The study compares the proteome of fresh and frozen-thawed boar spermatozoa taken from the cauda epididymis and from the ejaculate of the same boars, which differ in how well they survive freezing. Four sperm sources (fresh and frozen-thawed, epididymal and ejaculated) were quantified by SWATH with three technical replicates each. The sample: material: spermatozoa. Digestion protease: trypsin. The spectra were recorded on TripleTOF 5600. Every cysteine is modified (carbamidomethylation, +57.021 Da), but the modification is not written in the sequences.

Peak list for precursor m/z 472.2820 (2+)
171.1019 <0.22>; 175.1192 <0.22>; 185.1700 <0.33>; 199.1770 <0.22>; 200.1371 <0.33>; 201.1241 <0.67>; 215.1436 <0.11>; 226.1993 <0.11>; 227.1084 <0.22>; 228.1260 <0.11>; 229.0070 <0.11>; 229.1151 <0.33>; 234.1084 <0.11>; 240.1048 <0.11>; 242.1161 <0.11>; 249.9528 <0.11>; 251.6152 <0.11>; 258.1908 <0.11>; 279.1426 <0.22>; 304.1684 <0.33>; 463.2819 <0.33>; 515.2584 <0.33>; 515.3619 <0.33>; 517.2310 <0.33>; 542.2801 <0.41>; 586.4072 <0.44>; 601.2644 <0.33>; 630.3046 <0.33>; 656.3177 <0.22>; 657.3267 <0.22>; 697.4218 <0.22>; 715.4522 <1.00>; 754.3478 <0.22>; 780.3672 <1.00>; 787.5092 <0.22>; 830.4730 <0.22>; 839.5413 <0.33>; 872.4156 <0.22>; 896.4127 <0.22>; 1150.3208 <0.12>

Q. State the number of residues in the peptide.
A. Its length is 8 residues.

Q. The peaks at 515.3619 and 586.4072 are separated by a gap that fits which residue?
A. The gap comes to 71.0453. The residue that fits is alanine (A), residue mass 71.0371.

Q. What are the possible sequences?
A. DLEALVKR
Probability correct: 0.95

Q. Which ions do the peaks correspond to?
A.
y6: 715.4522
a2: 201.1241
y5: 586.4072
b5: 542.2801
b2: 229.1151
precursor-18^2+: 463.2819
y4: 515.3619
y1: 175.1192
y6-18: 697.4218
y4^2+: 258.1908